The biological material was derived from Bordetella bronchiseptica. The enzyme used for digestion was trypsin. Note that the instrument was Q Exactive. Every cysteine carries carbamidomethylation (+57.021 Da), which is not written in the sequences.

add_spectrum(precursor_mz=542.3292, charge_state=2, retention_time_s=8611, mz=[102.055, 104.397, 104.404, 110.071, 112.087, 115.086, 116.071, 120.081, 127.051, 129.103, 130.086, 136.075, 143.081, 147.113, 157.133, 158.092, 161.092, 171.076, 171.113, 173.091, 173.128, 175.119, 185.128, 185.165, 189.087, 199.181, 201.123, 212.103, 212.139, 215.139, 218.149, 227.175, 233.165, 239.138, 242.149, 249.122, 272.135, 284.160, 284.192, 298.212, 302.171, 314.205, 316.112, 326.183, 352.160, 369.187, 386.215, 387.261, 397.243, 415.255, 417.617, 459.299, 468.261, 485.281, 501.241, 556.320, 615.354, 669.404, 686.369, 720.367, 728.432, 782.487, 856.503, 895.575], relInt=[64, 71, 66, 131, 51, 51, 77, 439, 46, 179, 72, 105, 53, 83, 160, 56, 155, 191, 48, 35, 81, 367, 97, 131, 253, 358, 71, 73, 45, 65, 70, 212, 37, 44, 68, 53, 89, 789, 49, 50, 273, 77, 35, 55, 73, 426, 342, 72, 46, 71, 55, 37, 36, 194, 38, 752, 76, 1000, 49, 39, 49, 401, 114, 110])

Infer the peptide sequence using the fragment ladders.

The precursor m/z of 542.3292 at charge 2+ translates to a neutral mass of 1082.644 Da.

y series, C-terminal end first, starting from the mass of water plus a proton (19.018):
y1 175.119: +156.101 = R
y3 386.215: +211.096 = a gap that may be N + P (this step gives no order)
y4 485.281: +99.066 = V
y5 556.320: +71.039 = A
y6 669.404: +113.084 = L/I
y7 782.487: +113.083 = L/I
y8 895.575: +113.088 = L/I
From the final y ion to the whole peptide (MH+): 188.08 = a gap that may be G + M, or S + T (this step gives no order)

b ions in order from the N-terminus, measured from a proton (1.007):
b2 189.087: +188.080 = a gap that may be G + M, or S + T (this step gives no order)
b3 302.171: +113.084 = L/I
b4 415.255: +113.084 = L/I

From these steps alone: [gap 188.080]LLLAV[gap 211.096]R. Each L may be isoleucine.

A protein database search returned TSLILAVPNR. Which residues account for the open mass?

188.080 = TS (calculated 188.080)
211.096 = PN (calculated 211.096)
Total: 1082.645 Da calculated, 1082.644 Da from the precursor.

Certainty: 99%
Assigned peaks:
ion	m/z
y1	175.12
y3	386.22
y4	485.28
y5	556.32
y6	669.40
y7	782.49
y8	895.58
b2	189.09
b3	302.17
b4	415.26
y1-NH3	158.09
y2-NH3	272.14
y3-NH3	369.19
y4-NH3	468.26
b2-H2O	171.08
b3-H2O	284.16
b4-H2O	397.24
a2	161.09
a4	387.26
int LA-CO	157.13
int AV	171.11
int SL-CO	173.13
int LA	185.13
int LI-CO	199.18
int SL	201.12
int PN	212.10
int LI	227.18
int ILA	298.21
int SLI	314.21
immonium R-NH3	112.09